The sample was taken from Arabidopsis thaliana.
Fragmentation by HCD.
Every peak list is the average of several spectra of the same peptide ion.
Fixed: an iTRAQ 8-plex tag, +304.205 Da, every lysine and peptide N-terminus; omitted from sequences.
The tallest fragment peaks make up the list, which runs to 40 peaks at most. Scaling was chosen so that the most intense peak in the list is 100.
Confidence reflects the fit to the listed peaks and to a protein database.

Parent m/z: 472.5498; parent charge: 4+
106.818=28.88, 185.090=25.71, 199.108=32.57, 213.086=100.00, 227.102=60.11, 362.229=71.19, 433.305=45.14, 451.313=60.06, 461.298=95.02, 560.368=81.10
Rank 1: GVVLPDVPEILK 0.90
Molecular formula: C74[13C]14H151N19[15N]2O23
Theoretical neutral mass: 1886.1702 Da
Intensity explained: 95%
From protein: Ferredoxin--nitrite reductase, chloroplastic (NIR1, Q39161)
Protein positions: 173-184
Annotated peaks: int. PD-CO (185.090); int. PE-CO (199.108); int. PD (213.086); int. PE (227.102); b1 (362.229); a2 (433.305); y1 (451.313); b2 (461.298); b3 (560.368)